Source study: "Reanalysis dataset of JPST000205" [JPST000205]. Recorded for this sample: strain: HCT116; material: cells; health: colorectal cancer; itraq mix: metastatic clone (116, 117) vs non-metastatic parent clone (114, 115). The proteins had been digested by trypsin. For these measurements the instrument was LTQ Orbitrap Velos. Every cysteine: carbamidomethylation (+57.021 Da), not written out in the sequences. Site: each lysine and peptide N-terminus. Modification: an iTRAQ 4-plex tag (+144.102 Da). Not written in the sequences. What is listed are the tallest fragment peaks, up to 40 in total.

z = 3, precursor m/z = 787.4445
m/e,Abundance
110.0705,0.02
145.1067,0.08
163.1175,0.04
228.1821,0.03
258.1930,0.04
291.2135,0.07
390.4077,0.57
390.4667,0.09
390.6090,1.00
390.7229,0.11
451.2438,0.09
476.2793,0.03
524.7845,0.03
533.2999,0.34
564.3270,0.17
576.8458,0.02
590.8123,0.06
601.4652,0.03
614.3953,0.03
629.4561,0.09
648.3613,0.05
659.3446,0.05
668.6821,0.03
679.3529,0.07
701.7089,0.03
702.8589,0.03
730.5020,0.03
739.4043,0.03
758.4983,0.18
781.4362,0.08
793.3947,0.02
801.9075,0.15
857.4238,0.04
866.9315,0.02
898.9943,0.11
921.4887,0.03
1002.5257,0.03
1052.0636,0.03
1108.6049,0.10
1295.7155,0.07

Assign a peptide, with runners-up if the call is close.
IVKEPTSHDNKDICK - 0.99

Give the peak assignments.
110.07 -> immonium H, 258.19 -> b1, 291.21 -> y1, 451.24 -> y2, 476.28 -> y5++, 524.78 -> y6-NH3++, 533.30 -> y6++, 564.33 -> y3, 590.81 -> y7++, 601.47 -> a3, 629.46 -> b3, 648.36 -> b9++, 659.34 -> y8++, 679.35 -> y4, 701.71 -> y14+++, 702.86 -> y9++, 730.50 -> a4, 758.50 -> b4, 781.44 -> precursor-H2O+++, 793.39 -> y11-NH3++, 801.91 -> y11++, 857.42 -> y12-H2O++, 898.99 -> b12++, 1002.53 -> y13++, 1052.06 -> y14++, 1295.72 -> b9